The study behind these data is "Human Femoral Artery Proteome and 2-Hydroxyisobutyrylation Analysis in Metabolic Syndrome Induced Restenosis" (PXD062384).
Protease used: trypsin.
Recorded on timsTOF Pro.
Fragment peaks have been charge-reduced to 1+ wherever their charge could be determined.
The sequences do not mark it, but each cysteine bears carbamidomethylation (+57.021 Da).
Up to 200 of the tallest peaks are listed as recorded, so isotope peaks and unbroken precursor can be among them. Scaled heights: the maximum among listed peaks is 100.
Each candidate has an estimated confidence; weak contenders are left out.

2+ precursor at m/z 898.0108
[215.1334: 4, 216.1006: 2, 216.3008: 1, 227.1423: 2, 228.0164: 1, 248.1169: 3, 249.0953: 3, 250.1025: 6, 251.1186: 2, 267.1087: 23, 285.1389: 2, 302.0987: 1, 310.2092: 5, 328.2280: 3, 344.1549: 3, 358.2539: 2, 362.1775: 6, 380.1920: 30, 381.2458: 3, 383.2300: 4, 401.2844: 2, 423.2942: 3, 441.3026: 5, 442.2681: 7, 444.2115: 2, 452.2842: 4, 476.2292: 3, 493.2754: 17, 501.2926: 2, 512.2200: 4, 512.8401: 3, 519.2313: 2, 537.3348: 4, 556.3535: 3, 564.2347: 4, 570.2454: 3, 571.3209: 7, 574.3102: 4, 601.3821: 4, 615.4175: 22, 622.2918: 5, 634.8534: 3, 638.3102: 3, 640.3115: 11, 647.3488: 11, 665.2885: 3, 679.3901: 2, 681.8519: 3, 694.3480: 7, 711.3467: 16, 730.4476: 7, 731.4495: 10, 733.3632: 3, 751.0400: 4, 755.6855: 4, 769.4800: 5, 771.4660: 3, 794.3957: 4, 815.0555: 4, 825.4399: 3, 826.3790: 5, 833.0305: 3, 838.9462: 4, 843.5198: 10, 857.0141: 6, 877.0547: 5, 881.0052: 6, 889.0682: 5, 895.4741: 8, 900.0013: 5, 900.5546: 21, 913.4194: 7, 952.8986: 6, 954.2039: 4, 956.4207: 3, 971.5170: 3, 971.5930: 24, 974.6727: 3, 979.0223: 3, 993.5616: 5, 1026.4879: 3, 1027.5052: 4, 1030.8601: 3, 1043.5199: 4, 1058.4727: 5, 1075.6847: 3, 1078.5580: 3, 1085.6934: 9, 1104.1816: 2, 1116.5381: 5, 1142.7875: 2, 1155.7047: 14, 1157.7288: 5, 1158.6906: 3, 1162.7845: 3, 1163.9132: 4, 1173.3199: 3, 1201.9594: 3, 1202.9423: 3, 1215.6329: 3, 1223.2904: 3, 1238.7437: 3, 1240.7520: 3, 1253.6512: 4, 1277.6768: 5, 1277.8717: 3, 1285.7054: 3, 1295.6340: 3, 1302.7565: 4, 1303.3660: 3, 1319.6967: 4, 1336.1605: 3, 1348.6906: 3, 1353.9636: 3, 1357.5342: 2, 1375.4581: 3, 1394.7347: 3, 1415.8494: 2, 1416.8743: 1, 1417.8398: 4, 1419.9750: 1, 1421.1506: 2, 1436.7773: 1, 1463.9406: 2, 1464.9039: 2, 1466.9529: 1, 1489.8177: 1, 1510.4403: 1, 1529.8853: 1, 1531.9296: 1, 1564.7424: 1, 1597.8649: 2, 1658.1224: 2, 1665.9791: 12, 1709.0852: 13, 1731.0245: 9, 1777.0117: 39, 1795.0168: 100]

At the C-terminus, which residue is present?
Arginine (R)

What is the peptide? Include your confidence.
EHLLM(+15.99)ALAGIDTLLIR, probability 99%

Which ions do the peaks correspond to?
249.0953 = b(2)-H2O; 267.1087 = b(2); 362.1775 = b(3)-H2O; 380.1920 = b(3); 401.2844 = y(3); 442.2681 = y(8)-NH3 2+; 493.2754 = b(4); 615.4175 = y(5); 622.2918 = b(5)-H2O; 640.3115 = b(5); 647.3488 = b(6)-CH4SO; 711.3467 = b(6); 730.4476 = y(6); 843.5198 = y(7); 895.4741 = b(8); 900.5546 = y(8); 971.5930 = y(9); 1155.7047 = y(11); 1238.7437 = y(12)-CH4SO; 1285.7054 = y(12)-NH3; 1302.7565 = y(12); 1394.7347 = b(13); 1415.8494 = y(13); 1489.8177 = b(14)-H2O; 1665.9791 = y(15); 1795.0168 = prec

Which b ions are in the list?
b2, b3, b4, b5, b6, b8 and b13.

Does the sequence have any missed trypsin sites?
No, none.

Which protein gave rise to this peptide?
Basement membrane-specific heparan sulfate proteoglycan core protein (HSPG2, P98160), residues 1075 to 1090.